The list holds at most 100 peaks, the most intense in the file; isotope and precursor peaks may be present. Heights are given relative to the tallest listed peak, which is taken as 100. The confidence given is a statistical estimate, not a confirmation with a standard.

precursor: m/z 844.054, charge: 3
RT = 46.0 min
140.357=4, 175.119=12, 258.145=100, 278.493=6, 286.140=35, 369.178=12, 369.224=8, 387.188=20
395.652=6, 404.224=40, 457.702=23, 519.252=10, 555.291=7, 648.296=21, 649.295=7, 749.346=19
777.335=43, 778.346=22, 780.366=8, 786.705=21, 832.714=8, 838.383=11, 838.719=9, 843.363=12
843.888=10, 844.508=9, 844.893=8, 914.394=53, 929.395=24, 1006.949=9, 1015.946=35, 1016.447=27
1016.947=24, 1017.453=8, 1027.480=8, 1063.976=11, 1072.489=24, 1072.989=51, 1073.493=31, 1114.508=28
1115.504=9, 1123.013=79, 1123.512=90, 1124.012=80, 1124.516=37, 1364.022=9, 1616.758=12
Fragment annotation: y1 +R (175.119) | y3 +TQ (404.224) | y4 +D (519.252) | y5 +E (648.296) | y6 +E (777.335) | y7 +H (914.394) | y7++ (457.702) | y8 +L (1027.480) | y9 +S (1114.508) | y17++ (1015.946) | y18++ +L (1072.489) | y19++ +T (1123.013) | y20+++ +L (786.705) | b2 +[+57.0215]-DL (286.140) | b3 +T (387.188) | b14 (1616.758) | b18++ (1063.976) | y17-H2O++ (1006.949) | b3-H2O (369.178) | a2 (258.145) | p-NH3+++ (838.383) | y5 13C (649.295) | y6 13C (778.346) | p-NH3+++ 13C (838.719) | y17++ 13C (1016.447) | y17++ 13C2 (1016.947) | y17++ 13C3 (1017.453) | y18++ 13C (1072.989) | y18++ 13C2 (1073.493) | y9 13C (1115.504) | y19++ 13C (1123.512) | y19++ 13C2 (1124.012) | y19++ 13C3 (1124.516)
Leading candidate: [+57.0215]-DLTLSTRPEEGC[+57.0215]SLHEEDTQR 65%
Observed mass: 2529.140 Da

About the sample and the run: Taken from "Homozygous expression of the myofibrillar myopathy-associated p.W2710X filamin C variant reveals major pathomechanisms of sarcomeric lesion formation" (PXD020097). Taxon: Mus musculus. Sample conditions: material: soleus muscle fiber sarcoplasm, laser-microdissected; extract: tryptic digest. Enzyme used for proteolysis: trypsin. The measurements were made on Q Exactive.